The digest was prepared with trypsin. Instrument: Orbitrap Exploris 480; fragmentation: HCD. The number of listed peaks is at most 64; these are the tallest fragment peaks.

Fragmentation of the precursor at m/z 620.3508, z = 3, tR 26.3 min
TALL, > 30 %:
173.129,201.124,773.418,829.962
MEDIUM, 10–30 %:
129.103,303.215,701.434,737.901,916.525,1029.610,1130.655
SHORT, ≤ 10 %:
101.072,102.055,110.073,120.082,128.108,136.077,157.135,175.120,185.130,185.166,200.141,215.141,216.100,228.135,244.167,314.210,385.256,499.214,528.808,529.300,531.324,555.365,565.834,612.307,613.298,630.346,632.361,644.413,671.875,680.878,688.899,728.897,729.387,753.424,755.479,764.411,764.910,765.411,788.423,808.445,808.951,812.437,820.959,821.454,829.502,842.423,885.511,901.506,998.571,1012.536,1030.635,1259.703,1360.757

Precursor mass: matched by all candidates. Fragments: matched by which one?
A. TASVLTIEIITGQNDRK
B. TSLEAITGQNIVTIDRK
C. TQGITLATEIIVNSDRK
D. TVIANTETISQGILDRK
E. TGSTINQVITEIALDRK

Chosen: D (TVIANTETISQGILDRK).

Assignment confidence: 99%
Ions assigned: 173.129 -> a2 | 201.124 -> b2 | 829.962 -> y15²⁺ | 773.418 -> y14²⁺ | 916.525 -> y8 | 737.901 -> y13²⁺ | 1130.655 -> y10 | 129.103 -> y1-H2O | 701.434 -> y6 | 303.215 -> y2 | 1029.610 -> y9 | 531.324 -> y4 | 185.130 -> int(IA) | 680.878 -> y12²⁺ | 821.454 -> y15-NH3²⁺ | 1012.536 -> b10-H2O | 101.072 -> immonium Q | 765.411 -> y14-NH3²⁺ 13C | 1259.703 -> y11 | 729.387 -> b7 | 314.210 -> b3 | 764.910 -> y14-NH3²⁺ | 728.897 -> y13-H2O²⁺ | 215.141 -> int(TI) | 157.135 -> int(IA-CO) | 565.834 -> y10²⁺ | 764.411 -> y14-H2O²⁺ | 216.100 -> int(NT) | 671.875 -> y12-H2O²⁺ | 820.959 -> y15-H2O²⁺ | 1360.757 -> y12 | 102.055 -> immonium E | 644.413 -> y5